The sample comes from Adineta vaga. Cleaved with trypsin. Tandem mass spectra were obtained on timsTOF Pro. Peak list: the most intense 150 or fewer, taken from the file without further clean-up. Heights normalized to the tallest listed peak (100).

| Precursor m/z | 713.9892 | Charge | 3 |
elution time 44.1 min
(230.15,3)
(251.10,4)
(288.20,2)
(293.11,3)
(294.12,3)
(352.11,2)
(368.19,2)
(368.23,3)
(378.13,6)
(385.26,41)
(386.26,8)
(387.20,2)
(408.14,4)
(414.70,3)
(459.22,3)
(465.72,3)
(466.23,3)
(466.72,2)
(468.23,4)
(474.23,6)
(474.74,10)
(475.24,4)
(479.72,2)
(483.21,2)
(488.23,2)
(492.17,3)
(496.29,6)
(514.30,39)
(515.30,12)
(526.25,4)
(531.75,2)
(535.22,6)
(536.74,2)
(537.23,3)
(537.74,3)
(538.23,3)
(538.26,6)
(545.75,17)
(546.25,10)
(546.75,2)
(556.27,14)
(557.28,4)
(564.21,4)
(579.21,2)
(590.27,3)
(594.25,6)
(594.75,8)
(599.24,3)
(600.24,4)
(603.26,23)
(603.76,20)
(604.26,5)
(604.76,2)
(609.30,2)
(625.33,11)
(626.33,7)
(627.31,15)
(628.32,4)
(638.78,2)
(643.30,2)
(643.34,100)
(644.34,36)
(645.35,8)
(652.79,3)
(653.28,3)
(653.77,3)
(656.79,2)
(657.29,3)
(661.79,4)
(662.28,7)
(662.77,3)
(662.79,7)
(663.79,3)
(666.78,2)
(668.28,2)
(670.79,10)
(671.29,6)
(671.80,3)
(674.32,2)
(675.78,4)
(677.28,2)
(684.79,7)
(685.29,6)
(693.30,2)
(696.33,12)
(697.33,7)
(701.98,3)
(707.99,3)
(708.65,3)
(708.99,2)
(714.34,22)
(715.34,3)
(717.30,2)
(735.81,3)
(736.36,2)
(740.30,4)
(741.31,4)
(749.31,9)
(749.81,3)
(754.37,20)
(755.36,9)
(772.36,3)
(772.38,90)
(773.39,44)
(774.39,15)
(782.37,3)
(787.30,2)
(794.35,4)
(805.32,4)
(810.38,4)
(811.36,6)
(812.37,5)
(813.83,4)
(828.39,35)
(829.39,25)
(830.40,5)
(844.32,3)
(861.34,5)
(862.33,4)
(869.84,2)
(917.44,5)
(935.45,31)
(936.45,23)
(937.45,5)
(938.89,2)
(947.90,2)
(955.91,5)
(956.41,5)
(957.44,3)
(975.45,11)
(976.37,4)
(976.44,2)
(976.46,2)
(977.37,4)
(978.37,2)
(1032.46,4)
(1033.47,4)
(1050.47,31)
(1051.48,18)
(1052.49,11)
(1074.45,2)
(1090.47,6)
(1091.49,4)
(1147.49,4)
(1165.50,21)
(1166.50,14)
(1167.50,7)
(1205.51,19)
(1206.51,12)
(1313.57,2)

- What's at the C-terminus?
  Arginine [R].

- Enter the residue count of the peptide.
  19 amino acid residues.

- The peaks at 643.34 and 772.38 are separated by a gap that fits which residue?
  The spacing of 129.04 matches glutamate (E), whose residue mass is 129.04.

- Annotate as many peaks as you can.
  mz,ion
288.20,y2 +LR
385.26,y3 +P
514.30,y4 +E
643.34,y5 +E
772.38,y6 +E
935.45,y7 +Y
468.23,y7^2+
1050.47,y8 +D
1165.50,y9 +D
656.79,y10^2+ +F
955.91,y17^2+
230.15,b2 +TK
556.27,b6
627.31,b7 +A
828.39,b9 +SN
414.70,b9^2+
975.45,b10 +F
488.23,b10^2+
1090.47,b11 +D
545.75,b11^2+
1205.51,b12 +D
603.26,b12^2+
684.79,b13^2+ +Y
749.31,b14^2+ +E
813.83,b15^2+ +E
368.23,y3-NH3
496.29,y4-H2O
625.33,y5-H2O
754.37,y6-H2O
917.44,y7-H2O
459.22,y7-H2O^2+
1032.46,y8-H2O
1147.49,y9-H2O
609.30,b7-H2O
696.33,b8-H2O
810.38,b9-H2O
811.36,b9-NH3
957.44,b10-H2O
479.72,b10-NH3^2+
536.74,b11-H2O^2+
537.23,b11-NH3^2+
594.25,b12-H2O^2+
594.75,b12-NH3^2+
675.78,b13-H2O^2+
740.30,b14-H2O^2+
805.32,b15-NH3^2+
869.84,b16-NH3^2+
707.99,precursor-H2O^3+
293.11,internal YE
378.13,internal FDD
408.14,internal DYE
492.17,internal NFDD
386.26,y3 isotope
515.30,y4 isotope
546.25,b11^2+ isotope
557.28,b6 isotope
603.76,b12^2+ isotope
604.26,b12^2+ 2nd isotope
604.76,b12^2+ 3rd isotope
626.33,y5-H2O isotope
628.32,b7 isotope
644.34,y5 isotope
645.35,y5 2nd isotope
657.29,y10^2+ isotope
685.29,b13^2+ isotope
697.33,b8-H2O isotope
749.81,b14^2+ isotope
773.39,y6 isotope
774.39,y6 2nd isotope
812.37,b9-NH3 isotope
829.39,b9 isotope
830.40,b9 2nd isotope
936.45,y7 isotope
937.45,y7 2nd isotope
956.41,y17^2+ isotope
1033.47,y8-H2O isotope
1051.48,y8 isotope
1052.49,y8 2nd isotope
1091.49,b11 isotope
1166.50,y9 isotope
1167.50,y9 2nd isotope
1206.51,b12 isotope

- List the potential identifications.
  TKGPGDASNFDDYEEEPLR, 99%

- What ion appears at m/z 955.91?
  m/z: 955.91 | Ion: y17^2+ | Description: the last 17 residues (GPGDASNFDDYEEEPLR), charge 2+